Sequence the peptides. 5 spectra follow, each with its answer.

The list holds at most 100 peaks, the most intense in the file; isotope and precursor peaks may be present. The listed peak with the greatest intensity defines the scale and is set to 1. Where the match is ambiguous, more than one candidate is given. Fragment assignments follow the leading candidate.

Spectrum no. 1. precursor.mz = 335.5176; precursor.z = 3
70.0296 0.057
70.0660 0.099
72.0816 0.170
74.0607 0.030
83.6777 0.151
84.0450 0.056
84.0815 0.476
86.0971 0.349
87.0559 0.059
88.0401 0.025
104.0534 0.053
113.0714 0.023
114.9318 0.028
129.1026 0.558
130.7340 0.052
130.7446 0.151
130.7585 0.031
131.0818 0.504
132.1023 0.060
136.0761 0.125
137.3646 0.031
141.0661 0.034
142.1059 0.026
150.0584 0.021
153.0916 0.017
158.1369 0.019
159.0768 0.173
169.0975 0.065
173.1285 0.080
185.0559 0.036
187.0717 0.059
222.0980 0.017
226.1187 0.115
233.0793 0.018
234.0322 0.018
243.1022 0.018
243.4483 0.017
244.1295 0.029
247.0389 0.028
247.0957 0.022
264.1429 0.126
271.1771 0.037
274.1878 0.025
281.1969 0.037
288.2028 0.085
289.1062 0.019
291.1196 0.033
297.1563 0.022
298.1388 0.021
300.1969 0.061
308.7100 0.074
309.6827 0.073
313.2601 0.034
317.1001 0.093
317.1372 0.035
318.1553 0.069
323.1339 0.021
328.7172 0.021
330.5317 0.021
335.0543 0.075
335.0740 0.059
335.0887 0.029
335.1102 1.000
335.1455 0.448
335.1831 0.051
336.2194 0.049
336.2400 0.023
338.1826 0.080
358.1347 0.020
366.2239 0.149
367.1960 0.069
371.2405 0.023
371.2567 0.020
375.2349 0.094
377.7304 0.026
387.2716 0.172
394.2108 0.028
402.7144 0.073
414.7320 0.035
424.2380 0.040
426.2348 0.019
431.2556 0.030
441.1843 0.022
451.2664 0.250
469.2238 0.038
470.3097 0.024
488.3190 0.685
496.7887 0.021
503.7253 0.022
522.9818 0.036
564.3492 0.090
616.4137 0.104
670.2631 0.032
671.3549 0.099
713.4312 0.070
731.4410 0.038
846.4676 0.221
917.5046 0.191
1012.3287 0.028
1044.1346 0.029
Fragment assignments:
* 132.1023 = y1
* 288.2028 = y2
* 387.2716 = y3
* 488.3190 = y4
* 616.4137 = y5
* 308.7100 = y5(2+)
* 731.4410 = y6
* 366.2239 = y6(2+)
* 846.4676 = y7
* 917.5046 = y8
* 159.0768 = b2
* 271.1771 = y2-NH3
* 470.3097 = y4-H2O
* 300.1969 = y5-NH3(2+)
* 713.4312 = y6-H2O
* 414.7320 = y7-H2O(2+)
* 141.0661 = b2-H2O
* 131.0818 = a2
* 187.0717 = int AD
* 244.1295 = int DK
* 72.0816 = V immonium
* 74.0607 = T immonium
* 84.0815 = K-NH3 immonium
* 86.0971 = L/I immonium
* 88.0401 = D immonium
Best match: SADDKTVRL
Probability correct: 99%
Precursor mass error: +1.1 ppm; Protein match: Serine-threonine kinase receptor-associated protein (STRAP, Q9Y3F4)

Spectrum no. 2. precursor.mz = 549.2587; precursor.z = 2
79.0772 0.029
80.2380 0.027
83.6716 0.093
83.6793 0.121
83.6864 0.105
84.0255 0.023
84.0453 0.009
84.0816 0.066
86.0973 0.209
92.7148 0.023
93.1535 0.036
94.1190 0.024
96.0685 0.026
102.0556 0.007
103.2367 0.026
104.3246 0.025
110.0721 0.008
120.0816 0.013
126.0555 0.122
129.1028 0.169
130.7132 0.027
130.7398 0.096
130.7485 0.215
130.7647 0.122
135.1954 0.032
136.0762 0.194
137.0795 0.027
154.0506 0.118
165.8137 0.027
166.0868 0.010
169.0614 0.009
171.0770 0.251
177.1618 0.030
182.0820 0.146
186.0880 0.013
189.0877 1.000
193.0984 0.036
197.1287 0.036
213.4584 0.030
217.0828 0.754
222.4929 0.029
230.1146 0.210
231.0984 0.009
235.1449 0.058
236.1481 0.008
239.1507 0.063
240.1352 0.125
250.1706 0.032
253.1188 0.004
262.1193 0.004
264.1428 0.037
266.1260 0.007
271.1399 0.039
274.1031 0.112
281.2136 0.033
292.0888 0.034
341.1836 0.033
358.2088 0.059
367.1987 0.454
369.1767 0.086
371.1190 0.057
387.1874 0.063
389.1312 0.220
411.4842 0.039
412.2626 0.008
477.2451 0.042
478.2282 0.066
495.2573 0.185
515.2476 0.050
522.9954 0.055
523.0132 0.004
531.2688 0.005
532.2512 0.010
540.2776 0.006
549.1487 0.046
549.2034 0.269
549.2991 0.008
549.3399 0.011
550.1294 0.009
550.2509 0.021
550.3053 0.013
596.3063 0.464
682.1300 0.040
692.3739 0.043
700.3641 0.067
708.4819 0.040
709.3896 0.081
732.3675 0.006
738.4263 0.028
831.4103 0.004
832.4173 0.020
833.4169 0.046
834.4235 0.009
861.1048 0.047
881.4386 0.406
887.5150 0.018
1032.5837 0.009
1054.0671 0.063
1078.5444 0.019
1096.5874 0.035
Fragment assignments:
* 182.0820 = y1
* 367.1987 = y3
* 495.2573 = y4
* 596.3063 = y5
* 709.3896 = y6
* 881.4386 = y8
* 217.0828 = b2
* 274.1031 = b3
* 389.1312 = b4
* 477.2451 = y4-H2O
* 478.2282 = y4-NH3
* 371.1190 = b4-H2O
* 189.0877 = a2
* 230.1146 = int TQ
* 358.2088 = int TQK
* 387.1874 = int GDIT
* 84.0453 = E-H2O immonium
* 84.0816 = K-NH3 immonium
* 86.0973 = L/I immonium
* 102.0556 = E immonium
* 136.0762 = Y immonium
* 137.0795 = Y immonium isotope
Best match: SEGDITQKGY
Probability correct: 99%
Precursor mass error: -0.7 ppm

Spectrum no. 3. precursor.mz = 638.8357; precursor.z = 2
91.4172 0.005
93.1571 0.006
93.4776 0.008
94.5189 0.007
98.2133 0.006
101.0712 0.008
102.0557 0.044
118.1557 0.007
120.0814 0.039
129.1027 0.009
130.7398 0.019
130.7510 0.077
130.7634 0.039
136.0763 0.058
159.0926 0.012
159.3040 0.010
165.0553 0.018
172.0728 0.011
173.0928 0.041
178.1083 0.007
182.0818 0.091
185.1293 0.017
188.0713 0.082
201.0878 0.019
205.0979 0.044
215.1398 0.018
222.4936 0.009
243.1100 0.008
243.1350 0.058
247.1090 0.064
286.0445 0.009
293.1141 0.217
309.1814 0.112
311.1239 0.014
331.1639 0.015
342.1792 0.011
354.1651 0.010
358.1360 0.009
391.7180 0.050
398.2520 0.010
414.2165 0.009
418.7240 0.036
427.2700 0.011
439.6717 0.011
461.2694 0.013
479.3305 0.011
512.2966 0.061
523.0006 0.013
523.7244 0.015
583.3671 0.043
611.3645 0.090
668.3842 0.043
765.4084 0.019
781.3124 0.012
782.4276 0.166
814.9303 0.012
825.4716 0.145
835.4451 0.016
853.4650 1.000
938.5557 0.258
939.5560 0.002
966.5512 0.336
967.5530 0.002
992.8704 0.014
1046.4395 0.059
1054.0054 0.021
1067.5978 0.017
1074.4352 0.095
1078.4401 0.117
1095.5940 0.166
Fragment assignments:
* 182.0818 = y1
* 311.1239 = y2
* 398.2520 = b3
* 512.2966 = b4
* 611.3645 = b5
* 668.3842 = b6
* 782.4276 = b7
* 391.7180 = b7(2+)
* 853.4650 = b8
* 966.5512 = b9
* 1095.5940 = b10
* 293.1141 = y2-H2O
* 765.4084 = b7-NH3
* 418.7240 = b8-NH3(2+)
* 583.3671 = a5
* 825.4716 = a8
* 938.5557 = a9
* 1067.5978 = a10
* 172.0728 = int GN
* 185.1293 = int AL
* 215.1398 = int LE-CO
* 243.1100 = int GNA
* 243.1350 = int LE
* 342.1792 = int VGNA
* 101.0712 = Q immonium
* 102.0557 = E immonium
* 136.0763 = Y immonium
* 939.5560 = a9 isotope
* 967.5530 = b9 isotope
Best match: RQINVGNALEY
Probability correct: 99%
Precursor mass error: -0.2 ppm; Protein match: Collagen alpha-3(VI) chain (COL6A3, P12111)

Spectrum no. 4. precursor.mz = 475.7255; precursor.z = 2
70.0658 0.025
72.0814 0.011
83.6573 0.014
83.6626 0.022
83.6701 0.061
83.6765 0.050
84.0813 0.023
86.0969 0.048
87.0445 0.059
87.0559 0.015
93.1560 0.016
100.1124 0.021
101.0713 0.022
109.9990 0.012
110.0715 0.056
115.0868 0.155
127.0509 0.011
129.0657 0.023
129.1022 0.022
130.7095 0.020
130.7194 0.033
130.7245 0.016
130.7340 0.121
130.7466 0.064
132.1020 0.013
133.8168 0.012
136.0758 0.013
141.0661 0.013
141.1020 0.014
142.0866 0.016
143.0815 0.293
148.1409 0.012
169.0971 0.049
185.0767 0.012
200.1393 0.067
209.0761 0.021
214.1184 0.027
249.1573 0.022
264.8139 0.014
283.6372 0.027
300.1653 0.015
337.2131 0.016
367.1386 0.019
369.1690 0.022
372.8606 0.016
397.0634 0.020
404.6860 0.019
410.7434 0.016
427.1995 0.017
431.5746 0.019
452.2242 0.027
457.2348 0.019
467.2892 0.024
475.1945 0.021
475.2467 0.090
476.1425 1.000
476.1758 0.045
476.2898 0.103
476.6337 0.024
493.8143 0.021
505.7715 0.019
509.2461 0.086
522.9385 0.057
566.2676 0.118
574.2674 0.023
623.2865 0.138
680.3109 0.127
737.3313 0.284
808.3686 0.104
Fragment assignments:
* 452.2242 = y4
* 509.2461 = y5
* 566.2676 = y6
* 283.6372 = y6(2+)
* 623.2865 = y7
* 680.3109 = y8
* 737.3313 = y9
* 369.1690 = y9(2+)
* 808.3686 = y10
* 404.6860 = y10(2+)
* 143.0815 = b2
* 214.1184 = b3
* 115.0868 = a2
* 101.0713 = int AG-CO
* 129.0657 = int AG
* 136.0758 = Y immonium
Best match: AAAGGGGGGGRY
Probability correct: 99%
Precursor mass error: -0.2 ppm; Protein match: Heterogeneous nuclear ribonucleoprotein L (HNRNPL, P14866)

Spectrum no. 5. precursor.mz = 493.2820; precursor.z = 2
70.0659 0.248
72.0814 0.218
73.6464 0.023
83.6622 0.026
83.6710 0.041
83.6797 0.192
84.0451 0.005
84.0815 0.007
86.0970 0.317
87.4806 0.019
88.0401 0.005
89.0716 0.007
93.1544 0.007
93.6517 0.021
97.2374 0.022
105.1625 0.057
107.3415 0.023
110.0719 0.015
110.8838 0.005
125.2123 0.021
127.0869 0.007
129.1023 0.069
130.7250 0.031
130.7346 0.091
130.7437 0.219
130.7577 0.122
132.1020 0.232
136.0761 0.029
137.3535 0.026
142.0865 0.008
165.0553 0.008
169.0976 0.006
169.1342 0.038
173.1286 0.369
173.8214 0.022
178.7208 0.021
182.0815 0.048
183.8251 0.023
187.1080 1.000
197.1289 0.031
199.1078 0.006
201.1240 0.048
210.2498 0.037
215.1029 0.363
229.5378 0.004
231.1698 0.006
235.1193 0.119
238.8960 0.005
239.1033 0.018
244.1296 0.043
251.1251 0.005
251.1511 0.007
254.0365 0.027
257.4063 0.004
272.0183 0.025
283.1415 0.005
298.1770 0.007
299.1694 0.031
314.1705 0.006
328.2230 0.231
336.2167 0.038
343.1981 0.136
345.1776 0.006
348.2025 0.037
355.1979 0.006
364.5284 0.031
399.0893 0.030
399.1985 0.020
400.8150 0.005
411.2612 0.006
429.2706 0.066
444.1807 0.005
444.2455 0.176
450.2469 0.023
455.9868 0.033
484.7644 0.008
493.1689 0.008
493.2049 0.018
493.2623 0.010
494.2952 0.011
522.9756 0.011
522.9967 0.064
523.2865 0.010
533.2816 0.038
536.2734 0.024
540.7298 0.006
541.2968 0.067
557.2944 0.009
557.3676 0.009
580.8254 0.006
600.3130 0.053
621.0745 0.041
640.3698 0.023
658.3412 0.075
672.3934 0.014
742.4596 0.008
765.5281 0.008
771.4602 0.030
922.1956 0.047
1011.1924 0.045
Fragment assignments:
* 132.1020 = y1
* 231.1698 = y2
* 328.2230 = y3
* 429.2706 = y4
* 557.3676 = y5
* 672.3934 = y6
* 771.4602 = y7
* 215.1029 = b2
* 314.1705 = b3
* 557.2944 = b5
* 658.3412 = b6
* 411.2612 = y4-H2O
* 88.0401 = a1
* 187.1080 = a2
* 484.7644 = prec-NH3(2+)
* 169.1342 = int PV-CO
* 197.1289 = int PV
* 199.1078 = int TP
* 244.1296 = int DK
* 298.1770 = int TPV
* 343.1981 = int VDK
* 345.1776 = int DKT
* 444.2455 = int VDKT
* 70.0659 = P immonium
* 72.0814 = V immonium
* 84.0815 = K-NH3 immonium
* 86.0970 = L/I immonium
Best match: DVVDKTPVI
Probability correct: 99%
Precursor mass error: +0.3 ppm; Protein match: E3 ubiquitin-protein ligase RNF213 (RNF213, Q63HN8)

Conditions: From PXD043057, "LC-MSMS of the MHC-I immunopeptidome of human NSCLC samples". The specimen is from Homo sapiens. No protease digestion was performed before the peptides were measured. What were the spectra measured on? orbitrap.